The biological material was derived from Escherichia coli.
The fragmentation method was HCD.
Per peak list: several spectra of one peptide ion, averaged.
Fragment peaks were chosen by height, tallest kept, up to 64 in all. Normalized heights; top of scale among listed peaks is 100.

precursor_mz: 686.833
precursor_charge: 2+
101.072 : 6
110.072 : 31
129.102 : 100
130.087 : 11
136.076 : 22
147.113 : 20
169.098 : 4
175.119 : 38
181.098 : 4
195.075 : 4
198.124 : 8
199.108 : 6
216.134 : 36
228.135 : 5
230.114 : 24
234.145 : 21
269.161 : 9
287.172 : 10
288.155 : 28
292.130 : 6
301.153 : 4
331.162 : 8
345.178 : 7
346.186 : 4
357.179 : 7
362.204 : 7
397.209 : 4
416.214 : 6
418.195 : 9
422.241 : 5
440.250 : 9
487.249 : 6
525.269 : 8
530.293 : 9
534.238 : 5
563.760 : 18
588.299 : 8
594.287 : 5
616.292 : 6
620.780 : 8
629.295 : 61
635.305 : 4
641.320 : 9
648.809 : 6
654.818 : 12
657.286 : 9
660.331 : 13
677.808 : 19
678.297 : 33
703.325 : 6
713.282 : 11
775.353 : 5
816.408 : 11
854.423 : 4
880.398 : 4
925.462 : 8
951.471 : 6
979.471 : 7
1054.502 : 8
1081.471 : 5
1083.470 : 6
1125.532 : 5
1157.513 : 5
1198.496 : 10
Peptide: SKAEAESLY(+31.99)QSK 0.99
Mods: dioxidation on Y9 | Elemental formula: C57H93N15O24 | Calculated mass: 1371.6518 Da | Intensity explained: 38% | Residues whose order the peaks leave open: S1-K2
Peak annotations:
imm. Q	101.072
y1-H2O	129.102
y1-NH3	130.087
imm. Y	136.076
y1	147.113
b2-H2O	198.124
b2-NH3	199.108
b2	216.134
y2	234.145
b3-H2O	269.161
b3	287.172
y3-NH3	345.178
y3-NH3 isotope	346.186
y3	362.204
b4	416.214
b5	487.249
a6	588.299
b6	616.292
b7	703.325
b8	816.408